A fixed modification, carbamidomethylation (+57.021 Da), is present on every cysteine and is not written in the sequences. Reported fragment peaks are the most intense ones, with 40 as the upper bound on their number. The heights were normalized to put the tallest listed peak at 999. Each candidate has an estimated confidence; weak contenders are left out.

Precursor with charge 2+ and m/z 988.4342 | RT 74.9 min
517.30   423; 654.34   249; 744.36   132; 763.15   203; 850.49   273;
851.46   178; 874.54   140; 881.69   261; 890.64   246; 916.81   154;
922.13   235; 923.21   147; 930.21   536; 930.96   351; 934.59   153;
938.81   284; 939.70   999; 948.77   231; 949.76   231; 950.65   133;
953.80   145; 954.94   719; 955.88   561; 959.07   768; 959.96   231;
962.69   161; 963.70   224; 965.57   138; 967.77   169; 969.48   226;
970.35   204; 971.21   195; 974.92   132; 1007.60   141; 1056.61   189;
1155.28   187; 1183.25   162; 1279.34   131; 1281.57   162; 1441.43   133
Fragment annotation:
* 517.30 = y5
* 744.36 = y7
* 874.54 = y16²⁺
* 939.70 = parent-H3PO4²⁺
* 1281.57 = y12
* 1441.43 = b13-H2O
Top hit: EVAEVS(ph)PMS(ph)AANISIAAR, probability 85%
Theoretical neutral mass: 1974.8523 Da | Mass error: +0.8 ppm | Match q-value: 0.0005 | Protein's organism: Mus musculus

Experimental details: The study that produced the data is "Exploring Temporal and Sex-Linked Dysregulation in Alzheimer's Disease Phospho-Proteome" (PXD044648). The sample is from Mus musculus. Conditions of this sample: material: hippocampus; time: 9 months of age; extract: TiO2-enriched phosphopeptides. Digestion protease: trypsin. The peptide ions were fragmented by CID; the mass spectrometer was LTQ Orbitrap Elite. MS2 resolution: low (0.5 m/z tolerance).